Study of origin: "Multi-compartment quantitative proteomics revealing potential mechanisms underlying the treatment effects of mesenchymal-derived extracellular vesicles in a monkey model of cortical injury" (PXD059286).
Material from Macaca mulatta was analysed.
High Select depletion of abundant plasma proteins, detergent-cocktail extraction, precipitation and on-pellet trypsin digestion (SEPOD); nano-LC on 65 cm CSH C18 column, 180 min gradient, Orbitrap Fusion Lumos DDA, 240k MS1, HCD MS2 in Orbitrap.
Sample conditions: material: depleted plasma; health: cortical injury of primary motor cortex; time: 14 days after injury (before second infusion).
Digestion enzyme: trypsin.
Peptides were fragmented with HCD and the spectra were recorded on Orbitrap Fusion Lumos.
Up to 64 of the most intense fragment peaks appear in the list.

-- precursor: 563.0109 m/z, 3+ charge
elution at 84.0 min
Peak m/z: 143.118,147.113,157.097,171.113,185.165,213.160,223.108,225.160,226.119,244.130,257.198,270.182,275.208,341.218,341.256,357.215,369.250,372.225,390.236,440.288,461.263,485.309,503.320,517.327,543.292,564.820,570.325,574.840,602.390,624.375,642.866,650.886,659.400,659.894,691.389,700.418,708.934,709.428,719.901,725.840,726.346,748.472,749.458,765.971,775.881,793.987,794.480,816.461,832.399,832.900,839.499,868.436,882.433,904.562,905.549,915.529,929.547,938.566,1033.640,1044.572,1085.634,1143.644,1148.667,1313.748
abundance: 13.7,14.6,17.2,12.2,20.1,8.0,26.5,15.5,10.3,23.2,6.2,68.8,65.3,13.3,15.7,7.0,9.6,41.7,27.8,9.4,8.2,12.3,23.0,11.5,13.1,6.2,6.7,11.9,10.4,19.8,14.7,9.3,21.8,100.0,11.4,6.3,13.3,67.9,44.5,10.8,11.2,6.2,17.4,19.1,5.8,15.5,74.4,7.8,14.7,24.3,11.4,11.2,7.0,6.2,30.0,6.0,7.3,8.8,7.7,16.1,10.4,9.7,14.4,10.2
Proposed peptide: VGLVAVDKGVFVLN[Deamidated]KK (prob. 99%)
Mods: deamidation on N14 | Precursor error: +1.7 ppm | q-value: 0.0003 | Neutral mass: 1686.011 Da | Residues whose order the peaks leave open: none
Identified fragments:
659.894  y12++
794.480  y15++
270.182  b3+
709.428  y13++
275.208  y2+
372.225  y3-H2O+
905.549  y8+
390.236  y3+
244.130  int DK
503.320  y4+
185.165  int LV-CO
624.375  y11++
765.971  y14++
749.458  y6+
157.097  b2+
341.256  a4+
147.113  y1+
1148.667  y10+
143.118  int GL-CO
341.218  int GLVA
485.309  y4-H2O+
171.113  int GL
574.840  y10++
517.327  y9++
839.499  b9+
1085.634  b11+
602.390  y5+
369.250  b4+
440.288  b5+
650.886  y12-H2O++
938.566  b10+
213.160  int LV
1033.640  y9+
357.215  int LN[Deamidated]K
700.418  y13-H2O++
257.198  y2-H2O+